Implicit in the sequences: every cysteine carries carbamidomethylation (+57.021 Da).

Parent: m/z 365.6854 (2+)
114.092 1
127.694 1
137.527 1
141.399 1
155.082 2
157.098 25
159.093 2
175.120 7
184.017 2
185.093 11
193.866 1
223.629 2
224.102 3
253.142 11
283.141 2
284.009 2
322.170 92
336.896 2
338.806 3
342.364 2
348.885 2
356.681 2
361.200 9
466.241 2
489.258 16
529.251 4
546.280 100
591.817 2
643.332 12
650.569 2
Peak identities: 175.120 y1, 361.200 y2, 489.258 y3, 546.280 y4, 643.332 y5, 322.170 y5++, 185.093 b2, 529.251 y4-NH3, 224.102 b3-H2O, 157.098 a2, 356.681 prec-H2O++, 155.082 internal PG, 283.141 internal PGQ, 159.093 imm W
Candidate: SPGQWR (very strong)
Calculated mass: 729.3558 Da
Protein: Decapping and exoribonuclease protein (DXO, O77932)
Protein positions: 262-267
Order not shown by the fragments: none

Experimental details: The sample material stems from Homo sapiens. Fragmentation used: HCD.